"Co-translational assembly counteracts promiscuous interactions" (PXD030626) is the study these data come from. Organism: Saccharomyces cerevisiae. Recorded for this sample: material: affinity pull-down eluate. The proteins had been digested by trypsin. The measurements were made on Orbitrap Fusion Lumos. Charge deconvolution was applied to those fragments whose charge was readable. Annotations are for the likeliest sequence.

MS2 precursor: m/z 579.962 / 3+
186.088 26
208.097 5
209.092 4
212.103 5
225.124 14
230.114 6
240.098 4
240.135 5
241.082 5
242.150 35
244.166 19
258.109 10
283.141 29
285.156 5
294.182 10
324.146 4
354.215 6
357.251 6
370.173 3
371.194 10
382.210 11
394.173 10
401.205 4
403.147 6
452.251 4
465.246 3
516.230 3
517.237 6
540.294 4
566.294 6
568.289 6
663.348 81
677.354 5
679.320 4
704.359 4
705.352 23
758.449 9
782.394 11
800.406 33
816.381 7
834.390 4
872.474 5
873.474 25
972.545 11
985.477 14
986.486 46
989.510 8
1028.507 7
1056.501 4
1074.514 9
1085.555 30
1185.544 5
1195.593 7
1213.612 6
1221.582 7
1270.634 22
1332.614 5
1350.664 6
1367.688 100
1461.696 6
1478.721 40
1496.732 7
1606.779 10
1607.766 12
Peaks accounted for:
186.088	int GQ
212.103	int PN
225.124	b2-NH3
230.114	int QE-CO
240.098	int QE-H2O
242.150	b2
258.109	int QE
283.141	int PGQ
285.156	int GQV
294.182	y2
324.146	int WH
370.173	int PNSA
371.194	b3
382.210	int PGQV
452.251	y4
566.294	y5
568.289	int PGQVW
663.348	y6
705.352	int PGQVWH
782.394	y7-H2O
800.406	y7
986.486	y8
1085.555	y9
1195.593	y10-H2O
1213.612	y10
1270.634	y11
1350.664	y12-NH3
1367.688	y12
1478.721	y13-H2O
1496.732	y13
1606.779	y14-H2O
1607.766	y14-NH3
Top hit: IQEPGQVWHPNSAFK (prob. 99%)
Mods: none; Chemical formula: C80H116N22O22; Calculated monoisotopic mass: 1736.8635 Da; Explained intensity: 74%; Bond coverage: 11 of 14; Taxon: Saccharomyces cerevisiae; Termini: one end was not made by the enzyme